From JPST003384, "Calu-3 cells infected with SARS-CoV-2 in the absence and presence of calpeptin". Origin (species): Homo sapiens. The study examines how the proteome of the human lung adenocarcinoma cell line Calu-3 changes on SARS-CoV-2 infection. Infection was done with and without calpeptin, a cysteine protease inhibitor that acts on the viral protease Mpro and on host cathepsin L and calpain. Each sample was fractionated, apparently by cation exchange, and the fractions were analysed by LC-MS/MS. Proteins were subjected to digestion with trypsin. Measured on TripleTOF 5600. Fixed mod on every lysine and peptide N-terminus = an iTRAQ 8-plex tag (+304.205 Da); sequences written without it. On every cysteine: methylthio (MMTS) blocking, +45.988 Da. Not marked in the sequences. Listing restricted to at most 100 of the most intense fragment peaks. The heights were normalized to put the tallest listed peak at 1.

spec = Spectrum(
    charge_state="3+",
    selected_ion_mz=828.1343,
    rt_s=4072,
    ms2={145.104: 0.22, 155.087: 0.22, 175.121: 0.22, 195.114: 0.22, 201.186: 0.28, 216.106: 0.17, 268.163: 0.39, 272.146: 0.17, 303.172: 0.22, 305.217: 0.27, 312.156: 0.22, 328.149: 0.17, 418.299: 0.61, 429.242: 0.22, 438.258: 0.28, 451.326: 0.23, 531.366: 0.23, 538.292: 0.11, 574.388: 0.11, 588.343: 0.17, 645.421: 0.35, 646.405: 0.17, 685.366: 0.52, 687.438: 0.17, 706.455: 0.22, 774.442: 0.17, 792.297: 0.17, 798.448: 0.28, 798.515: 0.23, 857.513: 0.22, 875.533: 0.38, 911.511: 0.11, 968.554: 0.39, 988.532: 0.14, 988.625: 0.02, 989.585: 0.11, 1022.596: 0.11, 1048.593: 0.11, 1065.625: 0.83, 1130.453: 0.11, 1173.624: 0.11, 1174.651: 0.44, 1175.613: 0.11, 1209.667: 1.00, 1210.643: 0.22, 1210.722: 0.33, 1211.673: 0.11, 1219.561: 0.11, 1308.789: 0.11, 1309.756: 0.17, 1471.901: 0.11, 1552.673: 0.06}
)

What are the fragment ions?
175.121: y1 +R, 538.292: y4 +YSL, 685.366: y5 +F, 798.448: y6 +L, 968.554: y8 +GL, 1065.625: y9 +P, 1209.667: y11 +GS, 418.299: b1 +L, 645.421: b3 +LN, 1174.651: b8, 1048.593: y9-NH3, 857.513: b5-H2O, 268.163: int(PGL)

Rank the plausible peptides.
LLNETLGEVGSPGLLFYSLR (almost certain, 99%)